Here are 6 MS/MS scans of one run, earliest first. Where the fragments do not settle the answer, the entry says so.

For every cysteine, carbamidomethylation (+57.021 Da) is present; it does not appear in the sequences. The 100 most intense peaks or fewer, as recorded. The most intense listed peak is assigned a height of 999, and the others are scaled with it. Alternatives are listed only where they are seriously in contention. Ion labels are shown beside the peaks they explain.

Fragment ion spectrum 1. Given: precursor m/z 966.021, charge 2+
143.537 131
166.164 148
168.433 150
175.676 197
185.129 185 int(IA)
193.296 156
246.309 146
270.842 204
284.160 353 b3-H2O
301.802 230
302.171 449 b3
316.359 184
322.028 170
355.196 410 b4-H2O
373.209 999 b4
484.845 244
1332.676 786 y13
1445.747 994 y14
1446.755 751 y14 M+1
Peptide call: TSIAIIDGSSVEQAEVLAK
Confidence: tentative
Competing matches: nothing close

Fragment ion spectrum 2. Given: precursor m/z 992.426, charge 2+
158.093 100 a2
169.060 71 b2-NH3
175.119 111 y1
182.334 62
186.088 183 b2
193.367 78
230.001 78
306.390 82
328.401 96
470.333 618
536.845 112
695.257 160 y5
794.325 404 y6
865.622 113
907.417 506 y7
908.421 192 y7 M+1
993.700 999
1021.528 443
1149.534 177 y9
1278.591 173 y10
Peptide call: NAEDFEEEIIVCECAR
Confidence: good
Competing matches: nothing close
PTMs: only the fixed ones
Matched intensity: 44%
Cleavages seen: 7 of 15
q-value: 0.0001

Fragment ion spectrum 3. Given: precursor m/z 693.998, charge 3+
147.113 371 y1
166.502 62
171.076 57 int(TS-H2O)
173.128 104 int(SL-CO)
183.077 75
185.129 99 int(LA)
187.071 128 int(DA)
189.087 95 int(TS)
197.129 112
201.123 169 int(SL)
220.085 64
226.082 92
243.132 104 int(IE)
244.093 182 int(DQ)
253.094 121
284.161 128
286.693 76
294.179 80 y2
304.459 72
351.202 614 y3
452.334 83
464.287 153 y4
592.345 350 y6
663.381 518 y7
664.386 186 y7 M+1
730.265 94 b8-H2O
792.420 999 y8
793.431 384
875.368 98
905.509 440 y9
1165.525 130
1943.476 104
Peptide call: GNTSDDASLADQIEAGAIGFK
Confidence: good
Competing matches: nothing close
PTMs: none
Matched intensity: 75%
Cleavages seen: 8 of 20
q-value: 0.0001

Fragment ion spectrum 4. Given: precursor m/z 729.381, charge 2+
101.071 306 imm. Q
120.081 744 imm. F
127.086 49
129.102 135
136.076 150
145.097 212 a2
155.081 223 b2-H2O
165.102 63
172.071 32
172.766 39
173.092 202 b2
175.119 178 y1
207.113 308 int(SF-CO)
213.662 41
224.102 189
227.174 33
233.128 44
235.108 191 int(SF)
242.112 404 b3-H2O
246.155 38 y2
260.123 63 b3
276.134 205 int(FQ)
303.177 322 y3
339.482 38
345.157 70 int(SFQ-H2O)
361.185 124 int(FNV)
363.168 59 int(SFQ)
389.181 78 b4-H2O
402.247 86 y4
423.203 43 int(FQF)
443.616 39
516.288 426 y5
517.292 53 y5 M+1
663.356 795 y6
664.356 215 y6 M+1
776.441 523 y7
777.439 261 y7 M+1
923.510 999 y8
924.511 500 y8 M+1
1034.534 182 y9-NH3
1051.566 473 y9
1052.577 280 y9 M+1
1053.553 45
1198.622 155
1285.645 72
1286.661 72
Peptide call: ATSFQFLFNVGAR
Confidence: firm
Competing matches: nothing close
PTMs: none
Matched intensity: 88%
Cleavages seen: 11 of 12
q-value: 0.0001

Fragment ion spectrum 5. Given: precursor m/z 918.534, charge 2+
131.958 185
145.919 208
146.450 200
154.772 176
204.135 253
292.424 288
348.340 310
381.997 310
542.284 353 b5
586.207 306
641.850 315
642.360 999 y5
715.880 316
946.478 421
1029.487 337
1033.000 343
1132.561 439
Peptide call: ELAEVVIQALKPIQER
Confidence: tentative
Competing matches: nothing close

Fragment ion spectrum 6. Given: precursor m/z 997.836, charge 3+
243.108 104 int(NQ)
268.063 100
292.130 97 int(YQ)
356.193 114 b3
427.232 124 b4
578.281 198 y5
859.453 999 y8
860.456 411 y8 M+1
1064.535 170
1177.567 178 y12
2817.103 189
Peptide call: LNQAYQIIQTALNQSQGGGM[Oxidation]PALNDTTK
Confidence: tentative
Competing matches: nothing close

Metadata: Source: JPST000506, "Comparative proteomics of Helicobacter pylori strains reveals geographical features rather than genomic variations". Digest: trypsin.